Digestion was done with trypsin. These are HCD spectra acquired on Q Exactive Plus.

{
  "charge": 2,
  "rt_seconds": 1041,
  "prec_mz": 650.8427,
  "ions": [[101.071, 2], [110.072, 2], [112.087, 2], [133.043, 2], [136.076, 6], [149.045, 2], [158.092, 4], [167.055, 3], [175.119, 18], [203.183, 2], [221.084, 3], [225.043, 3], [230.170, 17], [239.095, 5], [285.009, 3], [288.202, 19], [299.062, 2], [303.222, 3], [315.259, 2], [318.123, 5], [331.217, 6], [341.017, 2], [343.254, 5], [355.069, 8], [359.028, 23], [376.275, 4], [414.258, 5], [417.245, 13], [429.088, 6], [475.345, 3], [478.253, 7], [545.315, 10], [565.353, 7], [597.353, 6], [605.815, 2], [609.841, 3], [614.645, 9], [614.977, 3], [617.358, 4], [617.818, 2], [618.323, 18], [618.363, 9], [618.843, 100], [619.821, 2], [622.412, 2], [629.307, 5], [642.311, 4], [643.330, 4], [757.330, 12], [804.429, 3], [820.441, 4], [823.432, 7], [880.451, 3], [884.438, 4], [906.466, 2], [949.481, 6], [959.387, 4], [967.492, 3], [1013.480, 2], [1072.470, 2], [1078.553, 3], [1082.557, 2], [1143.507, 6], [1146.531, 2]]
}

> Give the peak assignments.
618.84 parent-CH4SO^2; 288.20 y2; 175.12 y1; 230.17 intact tag; 417.25 y3; 478.25 b2; 823.43 y7; 949.48 b7-CH4SO; 331.22 b1; 414.26 b2-CH4SO; 820.44 b6-CH4SO; 884.44 b6; 158.09 y1-NH3; 303.22 a1; 1013.48 b7; 112.09 imm. R-NH3; 906.47 y8-CH4SO

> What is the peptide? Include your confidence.
(tmt)-TM(ox)PPPDELR
Confidence in the match: 0.99
Probably mixed in: (tmt)-LSDTGTYC(cam)R (2+), giving 545.32 b3; 757.33 y6; 804.43 b6; 959.39 y8; 967.49 b7